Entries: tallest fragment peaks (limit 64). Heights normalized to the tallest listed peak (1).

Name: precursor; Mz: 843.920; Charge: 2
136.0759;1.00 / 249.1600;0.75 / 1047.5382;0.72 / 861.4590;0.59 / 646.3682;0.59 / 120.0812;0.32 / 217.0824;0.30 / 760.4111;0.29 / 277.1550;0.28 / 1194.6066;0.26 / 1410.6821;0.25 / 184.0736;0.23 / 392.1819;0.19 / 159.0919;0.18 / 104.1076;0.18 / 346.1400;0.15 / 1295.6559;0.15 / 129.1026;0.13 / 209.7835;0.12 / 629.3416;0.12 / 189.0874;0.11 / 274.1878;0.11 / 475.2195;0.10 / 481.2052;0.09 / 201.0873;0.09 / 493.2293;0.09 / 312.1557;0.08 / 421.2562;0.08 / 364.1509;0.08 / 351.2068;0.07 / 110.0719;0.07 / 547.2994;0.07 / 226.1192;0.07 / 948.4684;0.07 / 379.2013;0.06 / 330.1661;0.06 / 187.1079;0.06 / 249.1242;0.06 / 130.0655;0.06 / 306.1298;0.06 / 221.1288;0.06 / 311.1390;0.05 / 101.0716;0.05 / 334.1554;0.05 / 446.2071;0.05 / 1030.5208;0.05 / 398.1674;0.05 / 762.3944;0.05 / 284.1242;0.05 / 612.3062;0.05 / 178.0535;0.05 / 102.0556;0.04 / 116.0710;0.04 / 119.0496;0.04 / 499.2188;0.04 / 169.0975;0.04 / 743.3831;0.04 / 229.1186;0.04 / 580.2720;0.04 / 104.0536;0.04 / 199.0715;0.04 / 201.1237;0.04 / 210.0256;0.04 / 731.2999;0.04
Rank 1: YLDTFWTNPQFRV (99%)
Mods: none
Formula: C81H111N19O21
Calculated mass: 1685.8202 Da
Backbone bonds with an ion: 9 of 12
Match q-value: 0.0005
Neutral mass: 1685.825 Da
Specificity: one end was not made by the enzyme
Stretches of unproven order: Y1-L2, P9-Q10, R12-V13
Fragment matches: 101.0716 (immonium Q) | 120.0812 (immonium F) | 136.0759 (immonium Y) | 159.0919 (immonium W) | 189.0874 (internal DT-CO) | 199.0715 (internal DT-H2O) | 201.1237 (internal LD-CO) | 217.0824 (internal DT) | 221.1288 (internal TF-CO) | 226.1192 (internal PQ) | 229.1186 (internal LD) | 249.1242 (internal TF) | 249.1600 (a2) | 274.1878 (y2) | 277.1550 (b2) | 312.1557 (internal LDT-H2O) | 330.1661 (internal LDT) | 334.1554 (internal FW) | 346.1400 (internal DTF-H2O) | 364.1509 (internal DTF) | 392.1819 (b3) | 421.2562 (y3) | 475.2195 (b4-H2O) | 493.2293 (b4) | 629.3416 (y5-NH3) | 646.3682 (y5) | 743.3831 (y6-NH3) | 760.4111 (y6) | 861.4590 (y7) | 1030.5208 (y8-NH3) | 1047.5382 (y8) | 1194.6066 (y9) | 1295.6559 (y10) | 1410.6821 (y11)

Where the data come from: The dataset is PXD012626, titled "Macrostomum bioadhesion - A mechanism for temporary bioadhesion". The sample is from Macrostomum lignano. Sample conditions: strain: DV1; material: tail tissue; extract: deglycosylated. Digestion protease: Lys-N. Note that the data were acquired on Q Exactive with HCD fragmentation.